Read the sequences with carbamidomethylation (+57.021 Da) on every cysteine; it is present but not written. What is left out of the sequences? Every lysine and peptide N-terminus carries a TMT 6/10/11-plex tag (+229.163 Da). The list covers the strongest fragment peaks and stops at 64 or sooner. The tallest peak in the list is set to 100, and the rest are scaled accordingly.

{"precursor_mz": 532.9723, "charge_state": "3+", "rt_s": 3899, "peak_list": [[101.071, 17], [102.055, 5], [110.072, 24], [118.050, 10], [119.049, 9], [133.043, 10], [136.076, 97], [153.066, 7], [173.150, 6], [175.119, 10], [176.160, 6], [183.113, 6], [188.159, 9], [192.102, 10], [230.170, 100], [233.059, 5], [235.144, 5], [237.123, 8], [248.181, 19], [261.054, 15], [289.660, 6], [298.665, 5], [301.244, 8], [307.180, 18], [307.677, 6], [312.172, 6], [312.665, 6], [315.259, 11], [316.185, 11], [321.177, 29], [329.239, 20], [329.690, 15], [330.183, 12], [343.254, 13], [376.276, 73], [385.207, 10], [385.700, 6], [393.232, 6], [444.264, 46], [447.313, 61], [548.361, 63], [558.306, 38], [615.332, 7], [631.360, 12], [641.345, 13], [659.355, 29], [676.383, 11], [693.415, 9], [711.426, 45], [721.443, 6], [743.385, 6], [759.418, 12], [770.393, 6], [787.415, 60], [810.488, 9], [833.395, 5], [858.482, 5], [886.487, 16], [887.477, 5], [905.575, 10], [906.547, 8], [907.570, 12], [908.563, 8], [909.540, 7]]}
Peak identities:
ion	m/z
imm. Q	101.071
imm. Y	136.076
intact tag	230.170
a1	301.244
b1	329.239
y1	376.276
b2	444.264
y2	447.313
y3	548.361
b3	558.306
a4	631.360
b4-H2O	641.345
b4	659.355
y4-H2O	693.415
y4	711.426
a5	759.418
b5-NH3	770.393
b5	787.415
y5	810.488
b6	886.487
Top hit: VDNTQVYTAK (99%)
Modifications: only the fixed ones
Explained intensity: 64%
Bonds covered: 9 of 9
Neutral mass: 1595.895 Da
Cleavage: one end was not made by the enzyme
Residues the ladder does not order: none

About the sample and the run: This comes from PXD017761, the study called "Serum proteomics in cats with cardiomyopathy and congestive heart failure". The sample under study is from Felis catus. Peptides were produced with trypsin as the protease. The experiment used Q Exactive as its mass spectrometer.